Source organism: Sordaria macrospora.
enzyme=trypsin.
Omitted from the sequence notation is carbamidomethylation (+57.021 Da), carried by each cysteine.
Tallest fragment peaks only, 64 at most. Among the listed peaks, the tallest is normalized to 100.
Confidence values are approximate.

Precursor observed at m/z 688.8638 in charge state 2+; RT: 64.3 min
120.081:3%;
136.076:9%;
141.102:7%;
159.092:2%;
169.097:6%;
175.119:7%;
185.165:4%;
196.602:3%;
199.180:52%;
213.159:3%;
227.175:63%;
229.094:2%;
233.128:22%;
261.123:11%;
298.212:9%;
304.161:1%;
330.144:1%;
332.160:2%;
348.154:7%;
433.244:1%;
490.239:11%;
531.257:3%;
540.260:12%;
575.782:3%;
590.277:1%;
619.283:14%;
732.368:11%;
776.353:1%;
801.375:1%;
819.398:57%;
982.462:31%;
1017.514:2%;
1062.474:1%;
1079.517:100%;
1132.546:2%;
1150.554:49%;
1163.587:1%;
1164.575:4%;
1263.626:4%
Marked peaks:
| m/z | ion |
|---|---|
| 175.119 | y1 +R |
| 304.161 | y2 +E |
| 490.239 | y3 +W |
| 619.283 | y4 +E |
| 732.368 | y5 +I |
| 819.398 | y6 +S |
| 982.462 | y7 +Y |
| 1079.517 | y8 +P |
| 540.260 | y8++ |
| 1150.554 | y9 +A |
| 575.782 | y9++ |
| 1263.626 | y10 +L |
| 227.175 | b2 +IL |
| 298.212 | b3 +A |
| 531.257 | y8-H2O++ |
| 1132.546 | y9-H2O |
| 199.180 | a2 |
| 141.102 | int. AP-CO |
| 169.097 | int. AP |
| 233.128 | int. PY-CO |
| 261.123 | int. PY |
| 330.144 | int. PYS-H2O |
| 332.160 | int. APY |
| 348.154 | int. PYS |
| 590.277 | int. PYSIE |
| 136.076 | imm(Y) |
| 159.092 | imm(W) |
Call: ILAPYSIEWER [99%]
Chemical formula: C65H97N15O18
Precursor error: -0.4 ppm
Cleavages seen: 10 of 10
Protein: Phenol 2-monooxygenase (SMACR_06784, A0A8S8ZNQ0)
Position in protein: 274-284
Protein's organism: Sordaria macrospora
Observed mass: 1375.713 Da
Order not shown by the fragments: none